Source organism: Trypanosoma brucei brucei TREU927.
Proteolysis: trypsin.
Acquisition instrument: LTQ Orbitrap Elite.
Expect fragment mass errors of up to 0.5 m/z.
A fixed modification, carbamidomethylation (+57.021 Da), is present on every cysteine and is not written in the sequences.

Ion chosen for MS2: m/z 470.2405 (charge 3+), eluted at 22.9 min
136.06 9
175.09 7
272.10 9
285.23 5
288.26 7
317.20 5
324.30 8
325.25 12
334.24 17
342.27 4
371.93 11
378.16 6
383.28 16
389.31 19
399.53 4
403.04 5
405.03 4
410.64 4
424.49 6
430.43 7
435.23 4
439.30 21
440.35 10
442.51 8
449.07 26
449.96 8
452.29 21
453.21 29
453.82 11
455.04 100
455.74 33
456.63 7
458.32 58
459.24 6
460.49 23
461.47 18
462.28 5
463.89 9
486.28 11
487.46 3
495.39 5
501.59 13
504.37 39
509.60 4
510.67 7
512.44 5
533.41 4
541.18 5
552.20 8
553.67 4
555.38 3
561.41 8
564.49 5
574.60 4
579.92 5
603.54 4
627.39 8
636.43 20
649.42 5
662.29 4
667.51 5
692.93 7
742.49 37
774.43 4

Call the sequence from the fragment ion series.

The 3+ precursor at m/z 470.2405 corresponds to a neutral mass of 1407.700 Da.

For the y series, read from the C-terminus and start from water plus a proton (19.018):
y1 175.09: +156.07 = R
y2 288.26: +113.17 = L/I
y3 389.31: +101.05 = T
y4 504.37: +115.06 = D
y5 667.51: +163.14 = Y
The gap from the last y ion to the whole peptide (MH+) is 741.20, which corresponds to a gap, not read here

b series, read from the N-terminus, beginning at a proton (1.007):
b ion 383.28: +382.27 = a gap, not read here
b ion 512.44: +129.16 = E
b ion 627.39: +114.95 = D
b ion 742.49: +115.10 = D

These steps get as far as (382.27 Da)EDDYDTLR, leaving the gaps open. Each L may be isoleucine.

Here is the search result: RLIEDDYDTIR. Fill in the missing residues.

- RLI: calculated 382.269, observed 382.27
The whole peptide comes to 1407.699 Da, against 1407.700 measured.

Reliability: high, 99%
Ion assignments:
y1 175.09
y2 288.26
y3 389.31
y4 504.37
y5 667.51
y5^2 334.24
y7^2 449.07
b3 383.28
b4 512.44
b5 627.39
b6 742.49
b6^2 371.93
b7^2 453.21
y4-H2O 486.28
y5-H2O 649.42
y5-H2O^2 325.25
immonium Y 136.06
y4-H2O+i 487.46